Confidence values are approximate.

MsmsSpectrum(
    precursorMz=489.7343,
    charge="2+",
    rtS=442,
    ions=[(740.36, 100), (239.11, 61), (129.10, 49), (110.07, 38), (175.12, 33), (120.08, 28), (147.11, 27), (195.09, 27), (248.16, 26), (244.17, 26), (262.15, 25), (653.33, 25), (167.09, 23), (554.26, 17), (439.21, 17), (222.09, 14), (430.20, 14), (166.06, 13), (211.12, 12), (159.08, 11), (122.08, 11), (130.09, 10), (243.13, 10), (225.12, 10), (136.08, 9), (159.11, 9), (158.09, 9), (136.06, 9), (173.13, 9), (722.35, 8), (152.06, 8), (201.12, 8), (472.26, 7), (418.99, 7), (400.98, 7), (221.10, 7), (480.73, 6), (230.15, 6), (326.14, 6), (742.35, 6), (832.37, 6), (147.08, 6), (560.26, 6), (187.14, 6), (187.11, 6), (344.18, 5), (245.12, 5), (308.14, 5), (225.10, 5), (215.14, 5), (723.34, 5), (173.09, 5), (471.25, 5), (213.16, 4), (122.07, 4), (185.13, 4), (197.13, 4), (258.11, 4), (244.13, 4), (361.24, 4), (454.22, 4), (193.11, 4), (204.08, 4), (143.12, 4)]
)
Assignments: immonium H 110.07, immonium Y 136.08, y1-NH3 158.09, internal-SV-CO 159.11, y1 175.12, internal-SV 187.11, a2 211.12, b2-H2O 221.10, internal-HS 225.10, b2 239.11, y2-NH3 245.12, y2 262.15, b3-H2O 308.14, y7-H2O++ 430.20, y7++ 439.21, parent-H2O++ 480.73, y4 554.26, y5 653.33, y6-H2O 722.35, y6 740.36
Leading candidate: THSVYESR (high)
Specificity: one end was not made by the enzyme

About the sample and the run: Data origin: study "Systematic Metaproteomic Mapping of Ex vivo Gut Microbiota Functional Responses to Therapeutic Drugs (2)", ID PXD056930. Sample details: organism: human gut metagenome; material: feces (ex vivo cultured gut microbiota). Proteins were proteolysed with trypsin. Mass spectrometer: Orbitrap Exploris 480. Fragmentation method: HCD.